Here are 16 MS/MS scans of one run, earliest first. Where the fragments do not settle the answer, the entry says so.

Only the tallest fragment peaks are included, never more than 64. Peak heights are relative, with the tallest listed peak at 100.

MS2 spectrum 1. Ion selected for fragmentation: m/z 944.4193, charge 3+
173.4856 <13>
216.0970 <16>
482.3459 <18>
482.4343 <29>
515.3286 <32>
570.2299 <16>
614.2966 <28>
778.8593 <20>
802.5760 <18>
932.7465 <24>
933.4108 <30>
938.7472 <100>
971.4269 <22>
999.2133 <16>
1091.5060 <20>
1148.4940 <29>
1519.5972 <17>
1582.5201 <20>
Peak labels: y11+ 1148.4940, b2+ +SQ 216.0970, b5+ +QNR 614.2966, b17++ 971.4269, parent-NH3+++ 938.7472
Putative peptide: SQQNRPHTNYSQNQGSNQQSEGGER
Estimated confidence: 60%

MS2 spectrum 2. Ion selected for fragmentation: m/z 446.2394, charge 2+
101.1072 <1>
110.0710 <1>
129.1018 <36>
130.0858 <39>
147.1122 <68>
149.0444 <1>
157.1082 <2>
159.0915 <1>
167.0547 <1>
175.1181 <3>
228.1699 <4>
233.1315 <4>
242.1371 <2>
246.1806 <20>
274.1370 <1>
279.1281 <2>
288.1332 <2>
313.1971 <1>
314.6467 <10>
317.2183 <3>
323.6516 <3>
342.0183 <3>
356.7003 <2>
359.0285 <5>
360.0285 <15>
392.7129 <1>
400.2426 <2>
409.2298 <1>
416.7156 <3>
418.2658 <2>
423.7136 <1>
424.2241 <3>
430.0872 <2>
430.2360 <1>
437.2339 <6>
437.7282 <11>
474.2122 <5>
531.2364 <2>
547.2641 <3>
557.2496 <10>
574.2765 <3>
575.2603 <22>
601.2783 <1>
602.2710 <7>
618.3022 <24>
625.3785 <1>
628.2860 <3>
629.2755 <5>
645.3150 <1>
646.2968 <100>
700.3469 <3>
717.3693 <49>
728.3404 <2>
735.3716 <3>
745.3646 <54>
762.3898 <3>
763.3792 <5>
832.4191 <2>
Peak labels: y1+ +K 147.1122, y2+ +V 246.1806, y3+ +A 317.2183, y4+ +T 418.2658, y7+ +GVC[+58.0055] 735.3716, b3+ +RGV 313.1971, b4+ +C[+58.0055] 474.2122, b5+ +T 575.2603, b5++ 288.1332, b6+ +A 646.2968, b6++ 323.6516, b7+ +V 745.3646, y1-H2O+ 129.1018, y1-NH3+ 130.0858, y2-H2O+ 228.1699, b5-H2O+ 557.2496, b5-H2O++ 279.1281, b6-H2O+ 628.2860, b6-NH3+ 629.2755, b6-H2O++ 314.6467, b7-NH3+ 728.3404, a5+ 547.2641, a6+ 618.3022, a7+ 717.3693, parent-H2O++ 437.2339, parent-NH3++ 437.7282, immonium K 101.1072
Putative peptide: RGVC[+58.0055]TAVK
Estimated confidence: 90%

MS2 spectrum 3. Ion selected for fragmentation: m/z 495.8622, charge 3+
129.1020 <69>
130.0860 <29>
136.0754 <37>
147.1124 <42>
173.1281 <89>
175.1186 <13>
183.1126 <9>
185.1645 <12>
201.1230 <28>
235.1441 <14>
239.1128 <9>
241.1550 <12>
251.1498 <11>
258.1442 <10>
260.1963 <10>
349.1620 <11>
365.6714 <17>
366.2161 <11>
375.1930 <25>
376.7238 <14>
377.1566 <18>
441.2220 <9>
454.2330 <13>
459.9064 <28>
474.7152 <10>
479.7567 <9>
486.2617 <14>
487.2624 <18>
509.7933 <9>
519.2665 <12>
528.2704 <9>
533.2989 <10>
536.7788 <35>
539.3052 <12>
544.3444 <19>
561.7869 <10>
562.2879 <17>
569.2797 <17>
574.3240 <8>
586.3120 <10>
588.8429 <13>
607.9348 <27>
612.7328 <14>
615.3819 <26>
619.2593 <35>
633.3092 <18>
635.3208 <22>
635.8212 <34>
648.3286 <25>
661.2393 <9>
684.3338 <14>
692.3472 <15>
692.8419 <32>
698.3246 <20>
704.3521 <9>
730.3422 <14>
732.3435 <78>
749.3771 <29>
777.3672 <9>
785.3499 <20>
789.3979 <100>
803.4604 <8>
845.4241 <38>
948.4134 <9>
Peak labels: y1+ +R 175.1186, y3+ +HE 441.2220, y5+ +GA 569.2797, y6+ +E 698.3246, y7+ +S 785.3499, y8+ +Y 948.4134, y8++ 474.7152, y10++ +C[+58.0055]D 612.7328, y11-NH3++ 661.2393, immonium Y 136.0754
Putative peptide: FNC[+58.0055]DYSEGAHER
Estimated confidence: 90%

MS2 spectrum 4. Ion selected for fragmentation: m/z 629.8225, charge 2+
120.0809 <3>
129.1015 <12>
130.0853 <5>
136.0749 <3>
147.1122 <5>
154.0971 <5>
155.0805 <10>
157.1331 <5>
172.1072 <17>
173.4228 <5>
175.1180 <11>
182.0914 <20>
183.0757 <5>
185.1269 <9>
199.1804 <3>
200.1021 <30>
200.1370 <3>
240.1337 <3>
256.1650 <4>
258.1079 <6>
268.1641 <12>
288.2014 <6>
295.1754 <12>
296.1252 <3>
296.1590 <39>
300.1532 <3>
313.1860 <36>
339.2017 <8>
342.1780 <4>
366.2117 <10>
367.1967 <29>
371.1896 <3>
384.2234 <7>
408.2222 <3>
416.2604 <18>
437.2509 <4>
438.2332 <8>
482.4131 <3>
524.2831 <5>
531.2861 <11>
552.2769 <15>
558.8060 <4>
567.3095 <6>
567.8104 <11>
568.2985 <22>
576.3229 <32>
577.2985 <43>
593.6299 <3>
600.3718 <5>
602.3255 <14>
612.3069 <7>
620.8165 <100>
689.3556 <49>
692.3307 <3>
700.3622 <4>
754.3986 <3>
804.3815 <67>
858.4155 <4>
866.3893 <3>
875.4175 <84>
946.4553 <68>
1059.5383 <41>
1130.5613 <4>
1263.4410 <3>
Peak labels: y1+ +R 175.1180, y2+ +L 288.2014, y3+ +Q 416.2604, y4+ +D 531.2861, y5+ +A 602.3255, y6+ +S 689.3556, y7+ +D 804.3815, y8+ +A 875.4175, y9+ +A 946.4553, y10+ +L 1059.5383, b2+ +QA 200.1021, b3+ +L 313.1860, b4+ +A 384.2234, b2-H2O+ 182.0914, b2-NH3+ 183.0757, b3-H2O+ 295.1754, b3-NH3+ 296.1590, b4-H2O+ 366.2117, b4-NH3+ 367.1967, b5-H2O+ 437.2509, b5-NH3+ 438.2332, b6-H2O+ 552.2769, a2+ 172.1072, parent-H2O++ 620.8165, int(AL-CO) 157.1331, int(AL) 185.1269, int(ALA) 256.1650, int(AAD) 258.1079, int(LAAD) 371.1896
Putative peptide: QALAADSADQLR
Estimated confidence: 99%
Mods: none

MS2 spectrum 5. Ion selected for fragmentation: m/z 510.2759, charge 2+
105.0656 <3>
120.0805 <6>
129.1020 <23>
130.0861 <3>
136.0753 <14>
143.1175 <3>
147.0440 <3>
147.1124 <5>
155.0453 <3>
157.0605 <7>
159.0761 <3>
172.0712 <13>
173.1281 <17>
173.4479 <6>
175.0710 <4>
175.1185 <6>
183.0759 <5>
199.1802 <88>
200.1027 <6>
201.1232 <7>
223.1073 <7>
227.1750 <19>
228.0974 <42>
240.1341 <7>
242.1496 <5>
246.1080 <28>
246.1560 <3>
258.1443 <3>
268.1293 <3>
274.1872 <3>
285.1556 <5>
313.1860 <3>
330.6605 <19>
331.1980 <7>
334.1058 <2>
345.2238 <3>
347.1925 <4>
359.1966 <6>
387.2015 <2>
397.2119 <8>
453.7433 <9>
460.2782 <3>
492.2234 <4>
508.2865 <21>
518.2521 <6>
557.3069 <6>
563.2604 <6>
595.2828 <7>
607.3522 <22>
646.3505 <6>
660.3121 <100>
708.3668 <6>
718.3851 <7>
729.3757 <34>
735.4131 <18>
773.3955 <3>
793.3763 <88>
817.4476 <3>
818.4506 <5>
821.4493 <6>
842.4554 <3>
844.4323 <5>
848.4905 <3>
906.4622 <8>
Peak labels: y1+ +K 147.1124, y3+ +AE 347.1925, y4+ +L 460.2782, y7+ +GEM(ox) 793.3763, y8+ +I 906.4622, b2+ +LI 227.1750, y1-H2O+ 129.1020, y1-NH3+ 130.0861, y2-H2O+ 258.1443, y7-CH4SO+ 729.3757, a2+ 199.1802, int(GEM(ox)) 334.1058
Putative peptide: LIGEM(ox)LAEK
Estimated confidence: 98%
Mods: oxidation on M5
Further peaks fit a co-eluting peptide: AQIIAEYGR (2+, m/z 510.78): y1+ 175.1185, b2+ 200.1027, b3+ 313.1860, y5+ 595.2828, y6+ 708.3668, y7+ 821.4493

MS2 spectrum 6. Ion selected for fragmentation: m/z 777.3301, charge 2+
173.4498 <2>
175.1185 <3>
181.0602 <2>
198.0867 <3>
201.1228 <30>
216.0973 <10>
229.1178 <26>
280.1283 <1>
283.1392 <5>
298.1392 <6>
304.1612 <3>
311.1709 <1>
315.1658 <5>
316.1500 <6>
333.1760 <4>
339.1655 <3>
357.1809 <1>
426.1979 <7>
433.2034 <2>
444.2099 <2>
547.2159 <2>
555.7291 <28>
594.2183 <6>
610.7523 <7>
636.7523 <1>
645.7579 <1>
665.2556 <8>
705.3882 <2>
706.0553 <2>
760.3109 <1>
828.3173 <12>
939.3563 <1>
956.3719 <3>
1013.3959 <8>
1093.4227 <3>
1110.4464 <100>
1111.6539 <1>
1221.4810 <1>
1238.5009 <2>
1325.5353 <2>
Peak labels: y1+ +R 175.1185, y2+ +E 304.1612, y3+ +E 433.2034, y4+ +C[+58.0055] 594.2183, y5+ +A 665.2556, y6+ +Y 828.3173, y7+ +Q 956.3719, y8+ +G 1013.3959, y9+ +P 1110.4464, y9++ 555.7291, y10+ +Q 1238.5009, y11+ +S 1325.5353, b2+ +DL 229.1178, b3+ +S 316.1500, b4+ +Q 444.2099, y7-NH3+ 939.3563, y9-NH3+ 1093.4227, y9-NH3++ 547.2159, y10-NH3+ 1221.4810, y10-H2O++ 610.7523, b3-H2O+ 298.1392, b4-H2O+ 426.1979, a2+ 201.1228, int(SQ-H2O) 198.0867, int(SQ) 216.0973, int(QPG) 283.1392
Putative peptide: DLSQPGQYAC[+58.0055]EER
Estimated confidence: 90%

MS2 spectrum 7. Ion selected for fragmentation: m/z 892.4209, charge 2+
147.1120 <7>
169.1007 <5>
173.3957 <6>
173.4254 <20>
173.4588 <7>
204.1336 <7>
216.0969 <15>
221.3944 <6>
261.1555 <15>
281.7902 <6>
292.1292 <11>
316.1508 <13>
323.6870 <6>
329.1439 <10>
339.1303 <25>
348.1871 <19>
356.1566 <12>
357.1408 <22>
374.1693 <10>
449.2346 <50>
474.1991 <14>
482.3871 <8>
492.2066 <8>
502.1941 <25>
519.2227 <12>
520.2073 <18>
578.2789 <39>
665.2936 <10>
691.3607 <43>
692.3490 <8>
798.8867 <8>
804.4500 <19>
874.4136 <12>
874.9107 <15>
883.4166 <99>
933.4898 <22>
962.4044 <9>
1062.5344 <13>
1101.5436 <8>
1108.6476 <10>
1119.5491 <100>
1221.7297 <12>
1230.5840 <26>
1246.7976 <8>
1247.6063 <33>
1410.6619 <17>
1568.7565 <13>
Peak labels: y1+ +K 147.1120, y2+ +N 261.1555, y3+ +S 348.1871, y4+ +T 449.2346, y5+ +E 578.2789, y6+ +L 691.3607, y7+ +I 804.4500, y8+ +E 933.4898, y9+ +E 1062.5344, y10+ +G 1119.5491, y11+ +Q 1247.6063, y12+ +Y 1410.6619, y14+ +GT 1568.7565, b2+ +QS 216.0969, b4+ +GT 374.1693, b6+ +YQ 665.2936, y10-H2O+ 1101.5436, y11-NH3+ 1230.5840, b4-H2O+ 356.1566, b4-NH3+ 357.1408, b5-H2O+ 519.2227, b5-NH3+ 520.2073, parent-H2O++ 883.4166, int(YQ) 292.1292
Putative peptide: QSGTYQGEEILETSNK
Estimated confidence: 99%
Mods: none

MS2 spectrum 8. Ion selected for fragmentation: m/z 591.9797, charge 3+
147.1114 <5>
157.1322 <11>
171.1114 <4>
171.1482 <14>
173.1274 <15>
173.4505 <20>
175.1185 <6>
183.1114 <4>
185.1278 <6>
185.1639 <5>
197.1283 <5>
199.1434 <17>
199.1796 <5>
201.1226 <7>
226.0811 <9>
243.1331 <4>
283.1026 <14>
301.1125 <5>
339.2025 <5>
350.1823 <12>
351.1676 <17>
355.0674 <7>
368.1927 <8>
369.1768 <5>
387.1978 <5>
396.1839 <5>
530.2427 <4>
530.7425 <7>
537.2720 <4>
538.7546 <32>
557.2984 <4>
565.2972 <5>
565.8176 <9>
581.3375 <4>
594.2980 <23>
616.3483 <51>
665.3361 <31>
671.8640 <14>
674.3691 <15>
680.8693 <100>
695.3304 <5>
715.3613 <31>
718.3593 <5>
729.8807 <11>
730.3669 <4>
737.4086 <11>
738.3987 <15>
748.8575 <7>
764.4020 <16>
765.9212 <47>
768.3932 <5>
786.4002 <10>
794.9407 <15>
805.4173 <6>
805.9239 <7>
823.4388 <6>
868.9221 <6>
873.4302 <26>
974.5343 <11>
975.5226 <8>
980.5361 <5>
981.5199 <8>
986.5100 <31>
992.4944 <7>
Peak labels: y1+ +R 175.1185, y4+ +NFT 537.2720, y5+ +G 594.2980, y6+ +A 665.3361, y7+ +V 764.4020, y9+ +PI 974.5343, y10++ +R 565.8176, y11++ +T 616.3483, y12++ +E 680.8693, y13++ +I 737.4086, y14++ +G 765.9212, b3+ +ENG 301.1125, y12-H2O++ 671.8640, b2-H2O+ 226.0811, b3-H2O+ 283.1026, b4-H2O+ 396.1839, int(GI) 171.1114, int(IE) 243.1331, int(ETR) 387.1978
Putative peptide: ENGIETRPIVAGNFTR
Estimated confidence: 99%
Mods: none

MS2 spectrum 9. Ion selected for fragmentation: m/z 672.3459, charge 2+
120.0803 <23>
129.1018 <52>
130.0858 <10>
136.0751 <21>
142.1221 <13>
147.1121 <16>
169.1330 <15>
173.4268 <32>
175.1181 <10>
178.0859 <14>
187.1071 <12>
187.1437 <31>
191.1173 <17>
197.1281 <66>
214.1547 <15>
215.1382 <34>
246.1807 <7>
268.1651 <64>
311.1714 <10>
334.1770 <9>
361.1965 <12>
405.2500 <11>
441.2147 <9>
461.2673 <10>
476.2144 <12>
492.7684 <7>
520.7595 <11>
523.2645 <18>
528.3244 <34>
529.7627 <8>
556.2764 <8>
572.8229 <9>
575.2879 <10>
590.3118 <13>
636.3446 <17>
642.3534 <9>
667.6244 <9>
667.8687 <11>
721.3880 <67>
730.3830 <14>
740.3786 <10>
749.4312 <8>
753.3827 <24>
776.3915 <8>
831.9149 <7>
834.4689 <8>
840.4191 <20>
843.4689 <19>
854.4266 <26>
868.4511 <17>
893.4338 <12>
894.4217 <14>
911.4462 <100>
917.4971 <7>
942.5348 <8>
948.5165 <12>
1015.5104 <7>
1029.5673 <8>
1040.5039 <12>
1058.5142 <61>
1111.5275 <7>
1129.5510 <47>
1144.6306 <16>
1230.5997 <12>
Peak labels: y1+ +K 147.1121, y2+ +V 246.1807, y4+ +NT 461.2673, y5+ +E 590.3118, y6+ +Y 753.3827, y7+ +T 854.4266, y8+ +G 911.4462, y9+ +F 1058.5142, y9++ 529.7627, y10+ +A 1129.5510, y11+ +T 1230.5997, b2+ +LT 215.1382, y1-H2O+ 129.1018, y1-NH3+ 130.0858, y8-H2O+ 893.4338, y8-NH3+ 894.4217, y9-H2O+ 1040.5039, y9-H2O++ 520.7595, y10-H2O+ 1111.5275, y10-H2O++ 556.2764, b2-H2O+ 197.1281, b3-H2O+ 268.1651, a2+ 187.1437, immonium F 120.0803, immonium Y 136.0751
Putative peptide: LTAFGTYENTVK
Estimated confidence: 99%
Mods: none

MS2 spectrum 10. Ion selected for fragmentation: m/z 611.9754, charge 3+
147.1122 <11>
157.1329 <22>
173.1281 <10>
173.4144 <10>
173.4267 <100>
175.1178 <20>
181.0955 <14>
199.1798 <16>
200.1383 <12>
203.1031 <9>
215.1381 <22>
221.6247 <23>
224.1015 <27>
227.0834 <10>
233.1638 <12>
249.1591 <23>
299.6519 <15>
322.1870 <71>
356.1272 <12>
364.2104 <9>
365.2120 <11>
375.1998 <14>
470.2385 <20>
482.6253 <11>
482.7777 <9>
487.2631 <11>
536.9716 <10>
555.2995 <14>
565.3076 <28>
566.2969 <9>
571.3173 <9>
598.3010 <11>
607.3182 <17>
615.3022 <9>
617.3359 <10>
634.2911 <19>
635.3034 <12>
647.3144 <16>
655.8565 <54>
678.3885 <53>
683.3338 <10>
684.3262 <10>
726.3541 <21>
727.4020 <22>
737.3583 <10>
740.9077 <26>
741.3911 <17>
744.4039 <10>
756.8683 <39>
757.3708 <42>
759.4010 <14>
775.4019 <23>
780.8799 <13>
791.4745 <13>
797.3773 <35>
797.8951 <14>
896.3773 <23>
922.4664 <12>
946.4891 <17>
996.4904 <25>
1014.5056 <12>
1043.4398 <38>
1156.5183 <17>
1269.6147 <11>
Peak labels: y1+ +R 175.1178, y2+ +F 322.1870, y4+ +KD 565.3076, y5+ +L 678.3885, y6+ +I 791.4745, b8+ 896.3773, b9+ +F 1043.4398, b10+ +I 1156.5183, b11+ +L 1269.6147, b11++ 635.3034, b13++ +KD 756.8683, b13++ M+1 757.3708
Putative peptide: SSDRADTYFILKDFR
Estimated confidence: 90%
Mods: none

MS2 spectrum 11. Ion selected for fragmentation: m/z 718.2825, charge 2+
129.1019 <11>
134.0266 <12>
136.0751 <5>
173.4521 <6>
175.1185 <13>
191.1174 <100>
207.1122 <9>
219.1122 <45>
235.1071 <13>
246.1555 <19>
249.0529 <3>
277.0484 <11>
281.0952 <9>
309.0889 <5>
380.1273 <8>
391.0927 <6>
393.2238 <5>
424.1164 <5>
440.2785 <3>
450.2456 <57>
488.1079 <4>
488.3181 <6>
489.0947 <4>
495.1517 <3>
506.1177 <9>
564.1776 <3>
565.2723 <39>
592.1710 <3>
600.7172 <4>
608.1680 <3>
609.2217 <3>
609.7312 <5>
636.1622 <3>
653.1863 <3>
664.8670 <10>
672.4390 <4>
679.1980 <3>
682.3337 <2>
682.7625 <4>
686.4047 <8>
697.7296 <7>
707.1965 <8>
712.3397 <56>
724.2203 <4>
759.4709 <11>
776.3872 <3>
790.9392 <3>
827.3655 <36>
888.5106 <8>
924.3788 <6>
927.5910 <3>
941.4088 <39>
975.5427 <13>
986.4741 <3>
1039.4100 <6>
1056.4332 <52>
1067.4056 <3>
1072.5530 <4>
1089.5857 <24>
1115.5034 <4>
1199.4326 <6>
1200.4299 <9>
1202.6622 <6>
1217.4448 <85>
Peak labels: y1+ +R 175.1185, y2+ +A 246.1555, y3+ +F 393.2238, y4+ +G 450.2456, y5+ +D 565.2723, y6+ +F 712.3397, y7+ +D 827.3655, y8+ +N 941.4088, y9+ +D 1056.4332, y10+ +C[+58.0055] 1217.4448, y11++ +F 682.7625, b2+ +AF 219.1122, b3+ +C[+58.0055] 380.1273, b4+ +D 495.1517, b6+ +ND 724.2203, y8-NH3+ 924.3788, y9-NH3+ 1039.4100, y10-H2O+ 1199.4326, y10-NH3+ 1200.4299, y10-NH3++ 600.7172, b5-NH3+ 592.1710, b6-NH3+ 707.1965, a2+ 191.1174, int(C[+58.0055]D-CO) 249.0529, int(C[+58.0055]D) 277.0484, int(FC[+58.0055]-CO) 281.0952, int(FC[+58.0055]) 309.0889, int(C[+58.0055]DN) 391.0927, int(FC[+58.0055]D) 424.1164, int(C[+58.0055]DND) 506.1177
Putative peptide: AFC[+58.0055]DNDFDGFAR
Estimated confidence: 90%

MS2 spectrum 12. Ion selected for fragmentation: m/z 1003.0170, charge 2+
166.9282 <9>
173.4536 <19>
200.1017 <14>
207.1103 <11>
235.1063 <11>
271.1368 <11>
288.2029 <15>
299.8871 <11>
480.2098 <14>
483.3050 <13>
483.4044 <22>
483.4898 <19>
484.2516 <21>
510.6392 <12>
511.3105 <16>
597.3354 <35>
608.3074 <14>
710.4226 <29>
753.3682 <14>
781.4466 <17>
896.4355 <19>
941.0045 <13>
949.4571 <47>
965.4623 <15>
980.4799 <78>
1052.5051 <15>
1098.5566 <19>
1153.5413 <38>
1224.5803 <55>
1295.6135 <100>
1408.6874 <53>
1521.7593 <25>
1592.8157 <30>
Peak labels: y4+ 480.2098, y5+ +K 608.3074, y8+ +EID 965.4623, y9+ +S 1052.5051, y10+ +T 1153.5413, y11+ +A 1224.5803, y12+ +A 1295.6135, y13+ +L 1408.6874, y14+ +L 1521.7593, y15+ +A 1592.8157, b6+ 484.2516, b7+ +L 597.3354, b8+ +L 710.4226, b9+ +A 781.4466, int(AQ) 200.1017
Putative peptide: AAAQAALLAATSEIDKAC[+58.0055]TK
Estimated confidence: 90%

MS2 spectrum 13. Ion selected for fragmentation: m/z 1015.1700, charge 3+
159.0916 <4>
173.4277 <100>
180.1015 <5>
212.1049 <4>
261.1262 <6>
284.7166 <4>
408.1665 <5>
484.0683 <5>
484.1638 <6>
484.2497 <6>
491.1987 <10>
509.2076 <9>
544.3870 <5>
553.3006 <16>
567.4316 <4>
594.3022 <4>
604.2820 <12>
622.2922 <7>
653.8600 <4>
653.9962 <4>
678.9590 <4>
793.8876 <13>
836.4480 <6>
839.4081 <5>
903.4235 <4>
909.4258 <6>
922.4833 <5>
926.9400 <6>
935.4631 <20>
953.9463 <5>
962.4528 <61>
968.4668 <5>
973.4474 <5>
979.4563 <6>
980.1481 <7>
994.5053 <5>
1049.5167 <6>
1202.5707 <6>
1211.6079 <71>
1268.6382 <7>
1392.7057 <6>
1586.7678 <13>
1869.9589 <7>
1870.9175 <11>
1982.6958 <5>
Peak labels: y14+ 1586.7678, y14++ 793.8876, y17++ +PSV 935.4631, y19++ +ID 1049.5167, y22++ +PNI 1211.6079, b2+ +IM(ox) 261.1262, b3+ +M(ox) 408.1665, b4+ +T 509.2076, b5+ +I 622.2922, y17-NH3++ 926.9400, b4-H2O+ 491.1987, b5-H2O+ 604.2820, a5+ 594.3022, int(PNIID) 553.3006
Putative peptide: IM(ox)M(ox)TIPNIIDPSVPIGKDDSENVEVER
Estimated confidence: 90%
Mods: oxidation on M2 and oxidation on M3

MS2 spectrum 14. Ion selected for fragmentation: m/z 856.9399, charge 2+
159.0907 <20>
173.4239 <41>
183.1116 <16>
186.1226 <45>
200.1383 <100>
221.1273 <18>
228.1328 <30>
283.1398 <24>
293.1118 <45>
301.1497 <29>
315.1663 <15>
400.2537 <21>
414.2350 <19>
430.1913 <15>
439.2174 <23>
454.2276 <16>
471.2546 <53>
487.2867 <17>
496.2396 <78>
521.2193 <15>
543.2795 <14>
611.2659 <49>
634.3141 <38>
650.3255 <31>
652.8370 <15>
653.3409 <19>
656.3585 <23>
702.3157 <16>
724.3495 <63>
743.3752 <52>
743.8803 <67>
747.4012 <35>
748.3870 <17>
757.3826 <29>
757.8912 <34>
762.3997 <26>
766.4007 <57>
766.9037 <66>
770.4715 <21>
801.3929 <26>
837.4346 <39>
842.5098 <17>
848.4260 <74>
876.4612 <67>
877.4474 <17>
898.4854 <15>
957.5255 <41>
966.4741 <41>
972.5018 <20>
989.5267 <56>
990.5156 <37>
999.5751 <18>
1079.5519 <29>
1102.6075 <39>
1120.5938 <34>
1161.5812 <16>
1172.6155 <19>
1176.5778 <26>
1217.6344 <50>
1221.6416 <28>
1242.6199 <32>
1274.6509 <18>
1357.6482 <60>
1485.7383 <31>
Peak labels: y3+ +KEY 439.2174, y4+ +G 496.2396, y5+ +D 611.2659, y6+ +L 724.3495, y7+ +I 837.4346, y8+ +E 966.4741, y9+ +L 1079.5519, y10+ +Y 1242.6199, y11+ +D 1357.6482, y12+ +K 1485.7383, y12++ 743.3752, b2+ +NL 228.1328, b4+ +KD 471.2546, b5+ +Y 634.3141, b6+ +L 747.4012, b8+ +EI 989.5267, b9+ +L 1102.6075, b10+ +D 1217.6344, b11+ +G 1274.6509, b13++ +KE 766.4007, y2-H2O+ 293.1118, b4-NH3+ 454.2276, b8-NH3+ 972.5018, b13-NH3++ 757.8912, a2+ 200.1383, parent-NH3++ 848.4260, int(GK) 186.1226, int(DGK) 301.1497, int(GKE) 315.1663, int(LDGK) 414.2350, int(DGKE) 430.1913, int(DYLE) 521.2193, y12++ M+1 743.8803, b13++ M+1 766.9037
Putative peptide: NLKDYLEILDGKEY
Estimated confidence: 99%
Mods: none

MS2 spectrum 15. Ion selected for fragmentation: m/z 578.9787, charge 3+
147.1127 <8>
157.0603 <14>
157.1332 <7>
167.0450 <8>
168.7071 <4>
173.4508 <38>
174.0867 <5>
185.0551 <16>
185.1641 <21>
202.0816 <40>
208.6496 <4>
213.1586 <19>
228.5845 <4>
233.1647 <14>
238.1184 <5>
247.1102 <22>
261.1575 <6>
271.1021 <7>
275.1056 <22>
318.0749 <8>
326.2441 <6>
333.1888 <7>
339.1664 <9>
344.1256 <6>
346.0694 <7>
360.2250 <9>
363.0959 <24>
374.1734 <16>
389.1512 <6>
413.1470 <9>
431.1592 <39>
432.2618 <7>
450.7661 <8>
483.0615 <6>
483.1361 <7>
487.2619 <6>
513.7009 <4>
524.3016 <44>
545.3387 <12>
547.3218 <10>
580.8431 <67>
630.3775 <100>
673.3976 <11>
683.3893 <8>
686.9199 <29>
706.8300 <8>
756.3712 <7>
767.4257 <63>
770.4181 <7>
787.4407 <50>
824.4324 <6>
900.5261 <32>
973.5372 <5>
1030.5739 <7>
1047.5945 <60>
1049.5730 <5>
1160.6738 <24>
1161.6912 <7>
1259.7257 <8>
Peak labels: y1+ +K 147.1127, y4+ +LRE 545.3387, y5+ +Q 673.3976, y6+ +N 787.4407, y7+ +I 900.5261, y7++ 450.7661, y8+ +F 1047.5945, y8++ 524.3016, y9+ +I 1160.6738, y9++ 580.8431, y10++ +V 630.3775, y11++ +I 686.9199, y12++ +C[+58.0055] 767.4257, b2+ +SN 202.0816, b3+ +C[+58.0055] 363.0959, y6-NH3+ 770.4181, y8-NH3+ 1030.5739, b2-NH3+ 185.0551, b3-NH3+ 346.0694, a2+ 174.0867, int(IV-CO) 185.1641, int(IV) 213.1586, int(IF-CO) 233.1647, int(C[+58.0055]I-CO) 247.1102, int(IF) 261.1575, int(C[+58.0055]I) 275.1056, int(IVI) 326.2441, int(VIF) 360.2250, int(C[+58.0055]IV) 374.1734, int(NC[+58.0055]I) 389.1512
Putative peptide: SNC[+58.0055]IVIFINQLREK
Estimated confidence: 90%

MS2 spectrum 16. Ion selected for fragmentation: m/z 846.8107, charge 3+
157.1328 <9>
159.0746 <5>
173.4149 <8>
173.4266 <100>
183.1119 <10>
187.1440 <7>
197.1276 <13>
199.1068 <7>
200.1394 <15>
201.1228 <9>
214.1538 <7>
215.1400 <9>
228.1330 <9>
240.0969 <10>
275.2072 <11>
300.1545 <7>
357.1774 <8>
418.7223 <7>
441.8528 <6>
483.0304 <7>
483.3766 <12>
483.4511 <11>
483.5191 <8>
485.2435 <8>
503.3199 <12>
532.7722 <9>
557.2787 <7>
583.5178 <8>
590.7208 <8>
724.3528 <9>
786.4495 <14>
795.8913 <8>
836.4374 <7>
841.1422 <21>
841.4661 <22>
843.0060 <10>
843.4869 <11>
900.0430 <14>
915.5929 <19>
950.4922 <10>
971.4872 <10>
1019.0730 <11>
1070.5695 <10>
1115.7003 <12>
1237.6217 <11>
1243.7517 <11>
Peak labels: y2+ +KK 275.2072, y4+ +ID 503.3199, y8+ 915.5929, y10+ +TV 1115.7003, y11+ +Q 1243.7517, y15++ 786.4495, y16++ +L 843.0060, b2+ +QV 228.1330, b3+ +E 357.1774, b4+ +Q 485.2435, y19-NH3++ 1019.0730, b7-H2O+ 836.4374, b8-NH3+ 950.4922, a2+ 200.1394, parent-NH3+++ 841.1422, int(LDA) 300.1545
Putative peptide: QVEQQQLLDAAAQTVSILVIDKK
Estimated confidence: 90%
Mods: none

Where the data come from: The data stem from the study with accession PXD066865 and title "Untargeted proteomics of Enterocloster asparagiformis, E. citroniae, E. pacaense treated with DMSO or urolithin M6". Sample conditions: material: cell lysate; treatment: vehicle (DMSO); time: 4 h. Peptides were produced with trypsin as the protease. Mass spectrometer used: Orbitrap Fusion.